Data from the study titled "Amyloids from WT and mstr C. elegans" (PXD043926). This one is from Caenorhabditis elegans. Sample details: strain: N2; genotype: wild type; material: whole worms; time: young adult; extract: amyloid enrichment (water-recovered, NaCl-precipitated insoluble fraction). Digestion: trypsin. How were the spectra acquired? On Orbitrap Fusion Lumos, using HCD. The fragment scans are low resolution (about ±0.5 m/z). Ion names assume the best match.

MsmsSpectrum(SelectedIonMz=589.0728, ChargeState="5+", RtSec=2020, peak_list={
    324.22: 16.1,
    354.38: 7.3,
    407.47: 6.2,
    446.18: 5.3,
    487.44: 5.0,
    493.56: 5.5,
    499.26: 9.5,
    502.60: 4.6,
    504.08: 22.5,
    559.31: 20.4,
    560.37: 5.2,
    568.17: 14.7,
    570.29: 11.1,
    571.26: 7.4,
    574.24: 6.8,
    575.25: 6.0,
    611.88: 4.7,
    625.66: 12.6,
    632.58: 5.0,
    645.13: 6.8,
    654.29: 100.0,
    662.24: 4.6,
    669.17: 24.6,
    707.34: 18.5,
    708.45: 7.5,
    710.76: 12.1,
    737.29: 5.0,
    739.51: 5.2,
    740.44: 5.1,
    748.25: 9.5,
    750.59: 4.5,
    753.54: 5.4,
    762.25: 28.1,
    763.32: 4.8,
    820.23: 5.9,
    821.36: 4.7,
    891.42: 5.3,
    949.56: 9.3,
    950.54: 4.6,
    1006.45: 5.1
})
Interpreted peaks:
* 324.22 = b2
* 354.38 = y5(2+)
* 504.08 = y8(2+)
* 568.17 = b9(2+) or y9(2+)
* 570.29 = y4
* 625.66 = y10(2+)
* 654.29 = y11(2+)
* 669.17 = b11(2+)
* 707.34 = y5
* 708.45 = y5 isotope
* 710.76 = y12(2+)
* 762.25 = b12(2+)
* 891.42 = y7
* 949.56 = b7
* 950.54 = b7 isotope
* 1006.45 = y8
Rank 1: WHFYDTVKGSDWLGDQDAIHYMTR
Certainty: secure
Modifications: none; Formula: C134H185N35O39S; Monoisotopic mass: 2940.3290 Da; Explained intensity: 66%; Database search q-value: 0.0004